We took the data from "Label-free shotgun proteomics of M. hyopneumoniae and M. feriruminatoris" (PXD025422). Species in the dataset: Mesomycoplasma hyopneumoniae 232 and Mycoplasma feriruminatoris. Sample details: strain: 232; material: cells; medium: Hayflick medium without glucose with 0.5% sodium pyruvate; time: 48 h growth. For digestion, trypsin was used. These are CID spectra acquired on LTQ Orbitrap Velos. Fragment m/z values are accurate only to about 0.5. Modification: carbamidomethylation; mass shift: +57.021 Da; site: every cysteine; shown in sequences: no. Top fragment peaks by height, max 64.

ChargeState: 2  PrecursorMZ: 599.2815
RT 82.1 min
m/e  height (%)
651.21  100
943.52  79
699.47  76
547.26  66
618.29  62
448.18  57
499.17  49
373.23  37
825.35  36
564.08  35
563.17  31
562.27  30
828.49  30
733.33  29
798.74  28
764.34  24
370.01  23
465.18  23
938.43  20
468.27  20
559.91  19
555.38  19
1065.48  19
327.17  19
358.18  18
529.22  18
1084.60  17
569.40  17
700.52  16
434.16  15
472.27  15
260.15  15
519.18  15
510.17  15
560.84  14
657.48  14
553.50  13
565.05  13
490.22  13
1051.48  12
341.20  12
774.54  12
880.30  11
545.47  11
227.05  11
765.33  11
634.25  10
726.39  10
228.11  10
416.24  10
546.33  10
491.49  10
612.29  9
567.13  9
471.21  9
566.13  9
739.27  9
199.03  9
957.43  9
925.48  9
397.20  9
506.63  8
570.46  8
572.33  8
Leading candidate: SQFALADFNAN
Assignment confidence: near certain, 99%
Modified residues: none
Chemical formula: C53H76N14O18
Bond coverage: 6 of 10
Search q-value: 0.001
Protein: P146 adhesin like-protein, p97 paralog (p146, Q5ZZM3)
Position in protein: 159-169
Protein's organism: Mesomycoplasma hyopneumoniae
Termini: one end was not made by the enzyme
Residues the ladder does not order: S1-A4, N9-A10
Peaks accounted for:
465.18 y4
651.21 y6
764.34 y7
434.16 b4
547.26 b5
618.29 b6
733.33 b7
880.30 b8
1065.48 b10
448.18 y4-17
563.17 y5-17
634.25 y6-17
199.03 b2-17
416.24 b4-18
529.22 b5-18
765.33 y7 M+1